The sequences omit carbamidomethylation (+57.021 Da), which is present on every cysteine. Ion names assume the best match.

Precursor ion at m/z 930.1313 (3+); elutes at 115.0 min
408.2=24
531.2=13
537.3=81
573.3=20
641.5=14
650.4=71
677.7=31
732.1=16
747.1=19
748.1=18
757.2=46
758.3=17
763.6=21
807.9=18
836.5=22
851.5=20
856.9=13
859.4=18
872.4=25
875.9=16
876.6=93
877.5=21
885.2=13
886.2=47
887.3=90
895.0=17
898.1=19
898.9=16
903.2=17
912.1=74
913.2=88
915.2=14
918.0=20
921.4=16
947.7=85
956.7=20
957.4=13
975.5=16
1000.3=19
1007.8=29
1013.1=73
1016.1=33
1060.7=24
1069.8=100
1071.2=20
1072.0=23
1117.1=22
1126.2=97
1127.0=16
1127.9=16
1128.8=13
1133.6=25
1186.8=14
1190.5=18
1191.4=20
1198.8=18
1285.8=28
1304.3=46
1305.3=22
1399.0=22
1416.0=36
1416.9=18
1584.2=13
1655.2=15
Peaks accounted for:
b21 2+: 1069.8
b22 2+: 1126.2
y7: 876.6
y4: 537.3
y5: 650.4
b8: 886.2
b14 2+ or b7: 757.2
b25 2+: 1304.3
y19 2+: 1016.1
y10: 1133.6
y3: 408.2
y6: 763.6
y7 iso1: 877.5
b23 2+: 1191.4
b10: 1071.2
b9: 1000.3
y23-H2O 2+: 1198.8
y16 2+ or y7-NH3: 859.4
y17 2+: 895.0
y8: 975.5
b19 2+ or y8-H2O: 957.4
b17 2+: 856.9
Peptide: DCVGPEVENACANPAAGTVILLENLR(+6)
Chance of being right: 99%
Also possible: -
PTMs: a heavy SILAC label on R26
Molecular formula: C110[13C]6H192N34O41S2
Monoisotopic mass: 2787.3627 Da
Precursor mass error: +3.4 ppm
Backbone bonds with an ion: 13 of 25
Protein match: Phosphoglycerate kinase 1 (Pgk1, P09411)
Residues: 98-123
Organism: Mus musculus
Neutral mass: 2787.372 Da

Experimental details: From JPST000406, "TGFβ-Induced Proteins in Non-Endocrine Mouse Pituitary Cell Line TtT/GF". The sample is from Mus musculus. The protein sample was treated with trypsin for digestion. Instrument for these spectra: LTQ Orbitrap. Low-resolution MS/MS; allow 0.5 m/z on fragment masses.